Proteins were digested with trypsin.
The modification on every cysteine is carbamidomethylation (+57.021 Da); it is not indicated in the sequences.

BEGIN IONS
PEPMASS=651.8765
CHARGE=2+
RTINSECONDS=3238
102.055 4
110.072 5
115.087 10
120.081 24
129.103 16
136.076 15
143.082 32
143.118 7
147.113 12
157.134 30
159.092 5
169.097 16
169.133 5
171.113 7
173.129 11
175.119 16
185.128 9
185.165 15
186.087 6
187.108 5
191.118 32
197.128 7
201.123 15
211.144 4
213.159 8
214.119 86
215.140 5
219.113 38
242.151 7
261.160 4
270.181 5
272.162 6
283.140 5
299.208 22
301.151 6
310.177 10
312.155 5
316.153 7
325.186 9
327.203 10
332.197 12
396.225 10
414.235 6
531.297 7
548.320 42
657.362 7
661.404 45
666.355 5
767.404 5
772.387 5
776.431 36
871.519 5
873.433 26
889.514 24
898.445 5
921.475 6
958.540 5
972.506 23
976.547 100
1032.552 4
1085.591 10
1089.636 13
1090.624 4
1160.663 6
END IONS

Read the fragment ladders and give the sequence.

At charge 2+, a precursor m/z of 651.8765 gives a neutral mass of 1301.738 Da.

y series, reading in from the C-terminus, initial value water plus a proton (19.018):
y1 175.119: +156.101 = R
y? 548.320: +373.201 = an unresolved gap
y? 661.404: +113.084 = L/I
y? 776.431: +115.027 = D
y? 889.514: +113.083 = L/I
y? 976.547: +87.033 = S
y? 1089.636: +113.089 = L/I
y? 1160.663: +71.027 = A
What remains between the final y ion and the whole peptide (MH+)? 142.08 = a gap consistent with A + A

b series, read from the N-terminus, beginning at a proton (1.007):
b2 143.082: +142.075 = a gap consistent with A + A
b3 214.119: +71.037 = A
b4 327.203: +113.084 = L/I
b5 414.235: +87.032 = S

Putting the steps together: {142.075}ALSLDL{373.201}R. This is not a full sequence. Any L could be I.

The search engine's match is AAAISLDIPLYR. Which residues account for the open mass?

142.075: AA, 142.074 by calculation
373.201: PLY, 373.200 by calculation
Peptide mass: 1301.734 Da (calculated).

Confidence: 99%
Interpreted peaks:
115.09	a2
136.08	imm Y
143.08	b2
157.13	AI-CO internal
173.13	IS-CO internal
175.12	y1
185.13	AI internal
201.12	IS internal
211.14	IP internal
214.12	b3
272.16	AIS internal
299.21	a4
316.15	SLD internal
327.20	b4
396.23	b5-H2O
414.24	b5
531.30	y4-NH3
548.32	y4
661.40	y5
776.43	y6
889.51	y7
958.54	y8-H2O
976.55	y8
1089.64	y9
1160.66	y10